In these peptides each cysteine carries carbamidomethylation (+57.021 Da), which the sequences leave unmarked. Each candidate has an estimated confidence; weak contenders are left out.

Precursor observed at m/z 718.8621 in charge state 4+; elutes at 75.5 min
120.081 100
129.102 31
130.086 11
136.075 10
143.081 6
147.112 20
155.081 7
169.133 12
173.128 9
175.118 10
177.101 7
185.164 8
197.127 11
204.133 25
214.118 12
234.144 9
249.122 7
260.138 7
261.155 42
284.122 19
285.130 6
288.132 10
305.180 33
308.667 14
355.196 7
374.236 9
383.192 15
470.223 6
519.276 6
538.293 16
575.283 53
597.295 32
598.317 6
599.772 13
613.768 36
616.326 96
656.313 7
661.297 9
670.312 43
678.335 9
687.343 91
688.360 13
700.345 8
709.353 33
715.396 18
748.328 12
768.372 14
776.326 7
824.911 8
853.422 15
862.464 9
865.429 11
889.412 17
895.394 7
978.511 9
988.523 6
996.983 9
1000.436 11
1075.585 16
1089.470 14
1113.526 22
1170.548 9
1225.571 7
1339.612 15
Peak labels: 120.081 = imm. F | 129.102 = y1-H2O | 130.086 = y1-NH3 | 136.075 = imm. Y | 147.112 = y1 | 155.081 = PG internal | 169.133 = PV-CO internal | 197.127 = PV internal | 234.144 = y2 | 249.122 = TF internal | 260.138 = y5++ | 284.122 = PGE internal | 308.667 = y6++ | 383.192 = VPGE internal | 470.223 = PGEVS internal | 519.276 = y5 | 598.317 = y6-H2O | 613.768 = b10++ | 616.326 = y6 | 670.312 = b11++ | 715.396 = y7 | 768.372 = b13++ | 824.911 = b14++ | 853.422 = b15++ | 862.464 = y8 | 895.394 = b7 | 996.983 = b18-H2O++ | 1089.470 = b9 | 1339.612 = b11
Candidate: RYMELSDGHHIPVLGFGTFVPGEVSK [99%]
Molecular formula: C131H198N34O37S
Error: -6.4 ppm
Share of listed intensity explained: 49%
Backbone bonds with an ion: 13 of 25
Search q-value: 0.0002
Protein: Aldo-keto reductase family 1, member C-like (Akr1cl, Q3UXL1)
Residues: 5-30
Taxon: Mus musculus

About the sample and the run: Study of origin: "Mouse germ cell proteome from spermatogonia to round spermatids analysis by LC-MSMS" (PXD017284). The specimen is from Mus musculus. Digested with trypsin. Peptides were fragmented with HCD and the spectra were recorded on Q Exactive HF.